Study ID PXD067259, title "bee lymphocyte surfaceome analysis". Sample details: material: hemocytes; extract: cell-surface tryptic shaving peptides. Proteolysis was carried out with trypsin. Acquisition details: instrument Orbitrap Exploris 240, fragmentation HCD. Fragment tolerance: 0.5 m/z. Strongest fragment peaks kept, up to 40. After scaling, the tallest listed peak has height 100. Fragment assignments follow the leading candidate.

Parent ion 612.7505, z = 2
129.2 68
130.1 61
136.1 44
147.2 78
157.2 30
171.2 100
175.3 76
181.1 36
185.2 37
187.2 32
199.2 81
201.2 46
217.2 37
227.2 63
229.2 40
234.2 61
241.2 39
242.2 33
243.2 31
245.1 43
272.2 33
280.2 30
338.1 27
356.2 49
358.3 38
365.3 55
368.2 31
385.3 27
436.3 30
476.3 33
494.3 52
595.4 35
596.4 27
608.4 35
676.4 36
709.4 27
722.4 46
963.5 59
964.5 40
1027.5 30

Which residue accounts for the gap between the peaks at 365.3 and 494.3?
Observed 129.0, residue mass 129.0, matched to glutamate (E).

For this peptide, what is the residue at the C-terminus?
Lysine, i.e. K.

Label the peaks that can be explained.
147.2 -> y1+ +K | 234.2 -> y2+ +S | 365.3 -> y3+ +M | 494.3 -> y4+ +E | 722.4 -> y6+ +DI | 245.1 -> b2+ +ED | 129.2 -> y1-H2O+ | 356.2 -> b3-H2O+ | 217.2 -> a2+

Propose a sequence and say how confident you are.
EDEEDIEMSK
Probability: 0.99
Could also be: nothing close

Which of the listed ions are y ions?
y1, y2, y3, y4 and y6.

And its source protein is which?
Heterogeneous nuclear ribonucleoprotein U-like protein 1 (408497, A0A7M7R5A5), residues 414 to 423.